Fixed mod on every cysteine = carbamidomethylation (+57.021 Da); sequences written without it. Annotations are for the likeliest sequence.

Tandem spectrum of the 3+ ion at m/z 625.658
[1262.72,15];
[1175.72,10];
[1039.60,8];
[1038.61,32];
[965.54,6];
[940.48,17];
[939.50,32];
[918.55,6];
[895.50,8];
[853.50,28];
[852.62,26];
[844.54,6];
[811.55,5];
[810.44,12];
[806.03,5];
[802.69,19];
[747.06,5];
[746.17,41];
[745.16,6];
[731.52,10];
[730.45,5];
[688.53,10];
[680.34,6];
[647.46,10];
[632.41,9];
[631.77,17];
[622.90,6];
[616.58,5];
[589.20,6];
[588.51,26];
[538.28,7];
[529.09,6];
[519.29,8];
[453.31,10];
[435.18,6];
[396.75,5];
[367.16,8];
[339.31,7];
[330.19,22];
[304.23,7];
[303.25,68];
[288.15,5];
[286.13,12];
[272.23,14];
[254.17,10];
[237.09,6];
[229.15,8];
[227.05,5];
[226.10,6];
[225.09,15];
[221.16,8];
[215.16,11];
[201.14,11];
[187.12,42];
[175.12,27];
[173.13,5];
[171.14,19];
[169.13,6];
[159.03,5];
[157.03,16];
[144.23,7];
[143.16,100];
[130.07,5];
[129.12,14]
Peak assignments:
mz,ion
175.12,y1 +R
303.25,y2 +K
519.29,y4 +TD
647.46,y5 +Q
810.44,y6 +Y
939.50,y7 +E
1038.61,y8 +V
1175.72,y9 +H
588.51,y9^2
1262.72,y10 +S
631.77,y10^2
688.53,y11^2 +I
746.17,y12^2 +N(+0.98)
802.69,y13^2 +I
171.14,b2 +GI
272.23,b3 +T
286.13,y2-NH3
622.90,y10-H2O^2
254.17,b3-H2O
918.55,b9-H2O
143.16,a2
811.55,y6 M+1
940.48,y7 M+1
1039.60,y8 M+1
ID: GITIN(+0.98)ISHVEYQTDKR (95%)
PTMs: deamidation on N5
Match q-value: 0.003
Measured neutral mass: 1873.952 Da
Stretches of unproven order: G1-I2, T13-D14

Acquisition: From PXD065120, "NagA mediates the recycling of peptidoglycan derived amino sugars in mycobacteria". Taxon: Mycolicibacterium smegmatis. Experimental condition: material: whole cells; medium: Middlebrook 7H9; time: mid-exponential phase (OD600 0.8); genotype: wild type. The protease used was trypsin. MS used: Orbitrap Fusion. MS2 resolution: low (0.5 m/z tolerance).